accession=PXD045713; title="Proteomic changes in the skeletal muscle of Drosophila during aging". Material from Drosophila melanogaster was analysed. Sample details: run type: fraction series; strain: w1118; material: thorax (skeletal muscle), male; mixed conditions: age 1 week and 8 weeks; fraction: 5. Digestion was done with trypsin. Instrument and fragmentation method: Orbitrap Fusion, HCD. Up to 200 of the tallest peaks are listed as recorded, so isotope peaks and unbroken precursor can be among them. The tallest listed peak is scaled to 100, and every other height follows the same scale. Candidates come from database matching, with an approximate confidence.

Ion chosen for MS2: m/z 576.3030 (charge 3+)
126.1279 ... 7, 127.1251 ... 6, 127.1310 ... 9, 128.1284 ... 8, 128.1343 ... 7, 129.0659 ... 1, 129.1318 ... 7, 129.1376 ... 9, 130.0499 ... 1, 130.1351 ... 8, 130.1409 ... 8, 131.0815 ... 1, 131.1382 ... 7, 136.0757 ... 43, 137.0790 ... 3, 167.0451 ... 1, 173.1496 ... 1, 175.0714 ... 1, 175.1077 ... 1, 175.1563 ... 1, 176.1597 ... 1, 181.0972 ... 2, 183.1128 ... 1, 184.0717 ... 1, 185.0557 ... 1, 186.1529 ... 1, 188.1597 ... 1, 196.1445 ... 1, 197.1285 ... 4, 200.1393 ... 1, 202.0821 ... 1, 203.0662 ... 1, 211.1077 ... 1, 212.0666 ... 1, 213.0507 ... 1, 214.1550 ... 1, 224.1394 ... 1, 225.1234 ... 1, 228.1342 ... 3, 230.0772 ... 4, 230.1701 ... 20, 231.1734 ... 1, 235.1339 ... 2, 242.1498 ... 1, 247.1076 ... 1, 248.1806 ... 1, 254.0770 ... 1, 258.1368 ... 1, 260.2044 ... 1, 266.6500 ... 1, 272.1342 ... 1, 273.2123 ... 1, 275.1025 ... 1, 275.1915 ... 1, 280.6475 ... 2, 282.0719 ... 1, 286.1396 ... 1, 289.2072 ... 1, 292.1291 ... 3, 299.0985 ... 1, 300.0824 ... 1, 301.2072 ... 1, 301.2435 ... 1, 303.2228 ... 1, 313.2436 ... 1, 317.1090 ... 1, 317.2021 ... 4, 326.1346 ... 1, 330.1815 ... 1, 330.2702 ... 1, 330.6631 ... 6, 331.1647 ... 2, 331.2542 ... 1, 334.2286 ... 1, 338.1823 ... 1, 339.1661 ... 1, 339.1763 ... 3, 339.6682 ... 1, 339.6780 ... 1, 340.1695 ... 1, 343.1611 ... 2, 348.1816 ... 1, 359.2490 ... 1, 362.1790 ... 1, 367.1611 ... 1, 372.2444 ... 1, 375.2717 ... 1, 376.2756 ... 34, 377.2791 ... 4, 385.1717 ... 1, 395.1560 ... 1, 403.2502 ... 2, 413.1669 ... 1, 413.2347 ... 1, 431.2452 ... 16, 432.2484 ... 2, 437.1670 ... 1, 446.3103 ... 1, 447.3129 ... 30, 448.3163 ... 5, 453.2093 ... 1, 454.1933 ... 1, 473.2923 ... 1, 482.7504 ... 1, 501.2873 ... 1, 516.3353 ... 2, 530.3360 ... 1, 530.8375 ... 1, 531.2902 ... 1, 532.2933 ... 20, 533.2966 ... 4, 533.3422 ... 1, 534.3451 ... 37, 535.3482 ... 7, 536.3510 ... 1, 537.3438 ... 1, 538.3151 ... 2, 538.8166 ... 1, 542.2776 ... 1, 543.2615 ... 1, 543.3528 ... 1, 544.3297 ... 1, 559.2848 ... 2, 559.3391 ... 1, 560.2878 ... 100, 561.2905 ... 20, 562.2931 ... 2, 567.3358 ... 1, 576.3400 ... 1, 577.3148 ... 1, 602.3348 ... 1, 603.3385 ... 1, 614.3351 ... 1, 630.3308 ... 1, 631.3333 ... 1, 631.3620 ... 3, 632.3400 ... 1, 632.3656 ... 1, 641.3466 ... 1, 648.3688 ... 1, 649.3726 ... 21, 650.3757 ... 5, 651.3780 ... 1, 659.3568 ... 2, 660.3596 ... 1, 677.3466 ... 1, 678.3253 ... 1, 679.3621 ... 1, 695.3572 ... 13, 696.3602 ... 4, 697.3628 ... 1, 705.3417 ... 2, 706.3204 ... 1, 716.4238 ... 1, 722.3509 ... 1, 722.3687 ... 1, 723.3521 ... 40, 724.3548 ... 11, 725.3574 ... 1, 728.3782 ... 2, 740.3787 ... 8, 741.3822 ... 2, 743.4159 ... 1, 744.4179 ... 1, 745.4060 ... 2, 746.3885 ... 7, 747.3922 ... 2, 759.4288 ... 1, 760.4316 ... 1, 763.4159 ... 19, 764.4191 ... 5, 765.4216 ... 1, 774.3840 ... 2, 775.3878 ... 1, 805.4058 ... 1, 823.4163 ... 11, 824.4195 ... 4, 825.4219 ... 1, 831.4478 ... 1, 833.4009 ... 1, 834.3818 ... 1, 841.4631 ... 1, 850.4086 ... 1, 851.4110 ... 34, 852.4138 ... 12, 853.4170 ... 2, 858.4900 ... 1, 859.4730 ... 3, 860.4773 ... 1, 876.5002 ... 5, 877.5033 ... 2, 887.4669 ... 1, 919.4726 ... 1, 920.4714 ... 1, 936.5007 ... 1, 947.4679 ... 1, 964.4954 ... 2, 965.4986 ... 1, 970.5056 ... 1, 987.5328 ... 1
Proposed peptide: (tmt)-SNEYQLNDSAK(tmt) (prob. 99%)
Monoisotopic mass: 1725.8939 Da | Precursor mass error: -3.9 ppm | Bonds covered: 10 of 10 | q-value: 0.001 | From protein: G protein alpha o subunit (Galphao, P16378) | Protein's organism: Drosophila melanogaster | Neutral mass: 1725.887 Da | Order not shown by the fragments: none
Fragment annotation: 126.1279 is reporter ion; 127.1251 is reporter ion; 127.1310 is reporter ion; 128.1284 is reporter ion; 128.1343 is reporter ion; 129.1318 is reporter ion; 129.1376 is reporter ion; 130.1351 is reporter ion; 130.1409 is reporter ion; 131.1382 is reporter ion; 136.0757 is imm. Y; 137.0790 is imm. Y+i; 175.0714 is int DS-28; 185.0557 is int DS-18; 200.1393 is int LN-28; 202.0821 is int ND-28; 203.0662 is int DS; 214.1550 is int QL-28; 228.1342 is int LN; 230.0772 is int ND; 230.1701 is whole tag; 231.1734 is whole tag+i; 242.1498 is int QL; 289.2072 is a1; 292.1291 is int YQ; 299.0985 is int NDS-18; 317.1090 is int NDS; 317.2021 is b1; 343.1611 is int LND; 359.2490 is y1-17; 376.2756 is y1; 377.2791 is y1+i; 403.2502 is a2; 413.2347 is b2-18; 431.2452 is b2; 432.2484 is b2+i; 447.3129 is y2; 448.3163 is y2+i; 516.3353 is y3-18; 532.2933 is a3; 533.2966 is a3+i; 534.3451 is y3; 535.3482 is y3+i; 536.3510 is y3+2i; 542.2776 is b3-18; 543.2615 is b3-17; 560.2878 is b3; 561.2905 is b3+i; 562.2931 is b3+2i; 631.3620 is y4-18; 632.3656 is y4-18+i; 649.3726 is y4; 650.3757 is y4+i; 651.3780 is y4+2i; 695.3572 is a4; 696.3602 is a4+i; 697.3628 is a4+2i; 705.3417 is b4-18; 706.3204 is b4-17; 723.3521 is b4; 724.3548 is b4+i; 725.3574 is b4+2i; 745.4060 is y5-18; 746.3885 is y5-17; 747.3922 is y5-17+i; 763.4159 is y5; 764.4191 is y5+i; 765.4216 is y5+2i; 823.4163 is a5; 824.4195 is a5+i; 825.4219 is a5+2i; 833.4009 is b5-18; 834.3818 is b5-17; 851.4110 is b5; 852.4138 is b5+i; 853.4170 is b5+2i; 858.4900 is y6-18; 859.4730 is y6-17; 860.4773 is y6-17+i; 876.5002 is y6; 877.5033 is y6+i; 936.5007 is a6; 947.4679 is b6-17; 964.4954 is b6; 965.4986 is b6+i; 987.5328 is y7-17